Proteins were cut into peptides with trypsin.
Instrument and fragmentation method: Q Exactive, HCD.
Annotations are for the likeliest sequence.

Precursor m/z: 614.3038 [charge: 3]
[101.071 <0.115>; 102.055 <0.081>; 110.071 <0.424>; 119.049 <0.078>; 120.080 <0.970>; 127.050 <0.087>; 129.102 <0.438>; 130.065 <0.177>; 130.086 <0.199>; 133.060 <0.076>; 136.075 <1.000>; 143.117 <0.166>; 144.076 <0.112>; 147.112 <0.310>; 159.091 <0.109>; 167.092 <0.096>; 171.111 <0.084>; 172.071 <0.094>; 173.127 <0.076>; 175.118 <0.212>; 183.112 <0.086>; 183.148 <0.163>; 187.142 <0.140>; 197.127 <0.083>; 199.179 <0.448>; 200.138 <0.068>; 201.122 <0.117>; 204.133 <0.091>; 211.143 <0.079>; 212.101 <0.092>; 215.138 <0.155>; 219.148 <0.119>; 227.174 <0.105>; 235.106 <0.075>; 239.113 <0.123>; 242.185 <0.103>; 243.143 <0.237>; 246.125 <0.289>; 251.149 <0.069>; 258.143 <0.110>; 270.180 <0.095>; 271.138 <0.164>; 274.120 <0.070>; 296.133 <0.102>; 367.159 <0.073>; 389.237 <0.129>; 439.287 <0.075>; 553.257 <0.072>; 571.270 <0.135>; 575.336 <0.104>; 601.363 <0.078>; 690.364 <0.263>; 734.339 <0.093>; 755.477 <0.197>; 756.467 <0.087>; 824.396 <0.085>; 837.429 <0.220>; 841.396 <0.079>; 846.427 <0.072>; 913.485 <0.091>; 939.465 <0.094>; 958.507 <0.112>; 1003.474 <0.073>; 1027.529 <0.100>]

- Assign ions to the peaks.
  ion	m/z
y1	147.112
y3	389.237
y5	575.336
y6	690.364
y7	837.429
b1	172.071
b2	271.138
b7	841.396
y1-H2O	129.102
y1-NH3	130.086
y2-H2O	258.143
a1	144.076
a2	243.143
immonium E	102.055
immonium F	120.080
immonium Y	136.075

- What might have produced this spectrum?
  (cam)-NVKPEDTYFDSVLEK
Conf.: good

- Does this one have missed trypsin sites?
  Zero.